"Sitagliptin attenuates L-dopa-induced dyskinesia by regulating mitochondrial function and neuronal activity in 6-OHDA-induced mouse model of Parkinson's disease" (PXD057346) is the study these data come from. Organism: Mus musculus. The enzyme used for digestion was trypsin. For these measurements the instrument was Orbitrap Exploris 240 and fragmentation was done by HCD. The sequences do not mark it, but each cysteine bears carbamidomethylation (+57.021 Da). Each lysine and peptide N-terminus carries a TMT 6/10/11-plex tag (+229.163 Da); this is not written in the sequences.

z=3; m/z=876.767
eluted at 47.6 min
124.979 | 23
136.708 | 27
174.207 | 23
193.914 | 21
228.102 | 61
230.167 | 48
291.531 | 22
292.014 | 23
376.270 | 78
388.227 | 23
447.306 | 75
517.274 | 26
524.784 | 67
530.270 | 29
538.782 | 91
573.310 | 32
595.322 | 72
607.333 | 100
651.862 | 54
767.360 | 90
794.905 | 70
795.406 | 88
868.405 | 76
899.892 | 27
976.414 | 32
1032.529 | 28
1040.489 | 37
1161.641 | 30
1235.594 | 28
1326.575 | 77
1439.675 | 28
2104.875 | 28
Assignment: ATSRGCITIIGGGDTATCCAK [0.90]
Modifications: only the fixed ones; Chemical formula: C101[13C]8H188N30[15N]2O36S3; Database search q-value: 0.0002; Organism: Mus musculus; Neutral mass: 2627.279 Da; Order not fixed by the main ion series: A1-T8, G11-D14, T15-A16
Assignments:
- 230.167: intact tag
- 376.270: y(1)
- 447.306: y(2)
- 530.270: b(8)-NH3^2
- 538.782: b(8)^2
- 595.322: b(9)^2
- 607.333: y(3)
- 651.862: b(10)^2
- 767.360: y(4)
- 794.905: b(14)^2
- 795.406: b(14)^2 iso1
- 868.405: y(5)
- 1040.489: y(7)
- 1326.575: y(11)